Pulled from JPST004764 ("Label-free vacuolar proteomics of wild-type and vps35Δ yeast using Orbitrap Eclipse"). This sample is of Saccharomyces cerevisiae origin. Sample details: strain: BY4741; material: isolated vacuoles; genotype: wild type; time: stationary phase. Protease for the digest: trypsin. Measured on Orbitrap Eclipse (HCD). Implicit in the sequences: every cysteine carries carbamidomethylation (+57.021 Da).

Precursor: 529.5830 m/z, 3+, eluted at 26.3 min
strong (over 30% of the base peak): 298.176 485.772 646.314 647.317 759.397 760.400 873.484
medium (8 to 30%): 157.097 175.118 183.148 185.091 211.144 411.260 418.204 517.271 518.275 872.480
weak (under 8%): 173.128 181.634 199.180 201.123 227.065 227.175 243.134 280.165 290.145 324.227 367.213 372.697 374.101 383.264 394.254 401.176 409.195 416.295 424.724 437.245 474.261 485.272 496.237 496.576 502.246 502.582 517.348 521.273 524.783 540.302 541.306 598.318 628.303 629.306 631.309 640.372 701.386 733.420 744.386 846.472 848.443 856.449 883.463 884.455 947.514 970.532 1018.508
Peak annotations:
416.295 → y3
517.348 → y4
733.420 → y6
367.213 → y6^2
848.443 → y7
424.724 → y7^2
947.514 → y8
474.261 → y8^2
524.783 → y9^2
598.318 → y10^2
227.065 → b2-H2O
374.101 → b3-H2O
What it could be: {"EDM[Oxidation]FTVDSETLRK": "90%"}
Mods: oxidation on M3 | Monoisotopic mass: 1585.7294 Da | Precursor error: -1.4 ppm | Residues the ladder does not order: E1-M3, S8-E9, L11-K13